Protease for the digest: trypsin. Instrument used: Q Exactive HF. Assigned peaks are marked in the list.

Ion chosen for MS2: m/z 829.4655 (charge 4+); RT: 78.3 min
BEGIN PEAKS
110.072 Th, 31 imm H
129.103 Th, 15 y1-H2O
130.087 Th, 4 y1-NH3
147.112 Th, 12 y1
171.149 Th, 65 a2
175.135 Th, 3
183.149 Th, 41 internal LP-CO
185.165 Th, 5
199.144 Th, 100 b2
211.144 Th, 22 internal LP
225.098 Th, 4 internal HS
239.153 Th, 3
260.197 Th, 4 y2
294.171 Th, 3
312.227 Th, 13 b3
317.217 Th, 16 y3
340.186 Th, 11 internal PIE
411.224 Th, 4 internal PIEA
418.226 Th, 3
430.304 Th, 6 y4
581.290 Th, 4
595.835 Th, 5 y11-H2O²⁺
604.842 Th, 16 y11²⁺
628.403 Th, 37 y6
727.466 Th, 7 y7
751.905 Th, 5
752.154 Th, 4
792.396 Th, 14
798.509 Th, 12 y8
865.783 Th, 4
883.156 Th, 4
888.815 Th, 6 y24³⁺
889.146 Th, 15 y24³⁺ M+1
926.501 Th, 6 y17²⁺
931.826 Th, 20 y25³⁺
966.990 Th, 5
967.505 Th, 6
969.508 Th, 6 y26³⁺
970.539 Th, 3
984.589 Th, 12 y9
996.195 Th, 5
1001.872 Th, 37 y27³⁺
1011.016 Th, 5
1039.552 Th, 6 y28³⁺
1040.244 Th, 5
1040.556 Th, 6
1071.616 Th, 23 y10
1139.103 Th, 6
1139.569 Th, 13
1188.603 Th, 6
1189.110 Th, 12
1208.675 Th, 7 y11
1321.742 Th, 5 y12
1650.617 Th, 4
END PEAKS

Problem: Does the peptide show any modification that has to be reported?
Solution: No, none to report.

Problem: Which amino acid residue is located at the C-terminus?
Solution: Lysine (K).

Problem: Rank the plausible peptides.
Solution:
#1 VVLPIEAPIRMMITSQDVLHSWAVPTLGLK, probability 99%

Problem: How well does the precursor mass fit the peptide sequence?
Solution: The deviation from the calculated m/z of 829.4646 is +1.0 ppm.

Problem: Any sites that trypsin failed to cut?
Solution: Count: 1. Location: after R10.